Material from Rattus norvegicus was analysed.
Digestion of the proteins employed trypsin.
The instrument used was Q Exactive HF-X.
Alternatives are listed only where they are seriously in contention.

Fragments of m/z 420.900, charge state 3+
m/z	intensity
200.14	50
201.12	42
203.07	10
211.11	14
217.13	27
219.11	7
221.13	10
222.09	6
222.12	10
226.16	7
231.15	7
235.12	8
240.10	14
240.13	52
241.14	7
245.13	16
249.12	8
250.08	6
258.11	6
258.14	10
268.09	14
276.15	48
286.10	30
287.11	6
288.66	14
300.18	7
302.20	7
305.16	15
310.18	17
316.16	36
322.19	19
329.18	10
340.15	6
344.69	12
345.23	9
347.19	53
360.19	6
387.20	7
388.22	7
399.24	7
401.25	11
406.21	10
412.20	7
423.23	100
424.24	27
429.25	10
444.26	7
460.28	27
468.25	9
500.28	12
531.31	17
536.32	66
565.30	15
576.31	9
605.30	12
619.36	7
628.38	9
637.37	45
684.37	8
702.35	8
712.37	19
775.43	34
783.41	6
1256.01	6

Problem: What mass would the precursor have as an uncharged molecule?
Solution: It is 1259.678 Da, since (m/z − 1.00728) × 3 gives that value.

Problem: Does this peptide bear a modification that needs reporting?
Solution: No reportable modification.

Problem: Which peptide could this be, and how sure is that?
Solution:
  EVEKPFAIAKE - 0.99

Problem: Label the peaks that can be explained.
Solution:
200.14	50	?
201.12	42	a2
203.07	10	?
211.11	14	b2-H2O
217.13	27	?
219.11	7	?
221.13	10	?
222.09	6	?
222.12	10	?
226.16	7	?
231.15	7	?
235.12	8	b4-NH3++
240.10	14	?
240.13	52	?
241.14	7	?
245.13	16	?
249.12	8	?
250.08	6	?
258.11	6	?
258.14	10	y2-H2O
268.09	14	?
276.15	48	y2
286.10	30	?
287.11	6	?
288.66	14	?
300.18	7	?
302.20	7	?
305.16	15	?
310.18	17	?
316.16	36	?
322.19	19	?
329.18	10	y3-H2O
340.15	6	b3-H2O
344.69	12	?
345.23	9	?
347.19	53	y3
360.19	6	?
387.20	7	?
388.22	7	y7++
399.24	7	?
401.25	11	?
406.21	10	?
412.20	7	?
423.23	100	?
424.24	27	?
429.25	10	int PFAI
444.26	7	int KPFA
460.28	27	y4
468.25	9	?
500.28	12	int PFAIA
531.31	17	y5
536.32	66	?
565.30	15	b5-H2O
576.31	9	?
605.30	12	?
619.36	7	?
628.38	9	int PFAIAK
637.37	45	?
684.37	8	?
702.35	8	?
712.37	19	b6-H2O
775.43	34	y7
783.41	6	b7-H2O
1256.01	6	?

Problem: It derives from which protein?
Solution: Peptidyl-prolyl cis-trans isomerase B (Ppib, P24368), residues 206 to 216.

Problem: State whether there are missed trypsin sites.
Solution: The count is 1, after K10.

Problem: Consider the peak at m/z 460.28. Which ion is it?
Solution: The ion observed at m/z 460.28 is y4. It represents the last 4 residues (IAKE), charge 1+.

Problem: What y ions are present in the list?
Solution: y2, y3, y4, y5 and y7.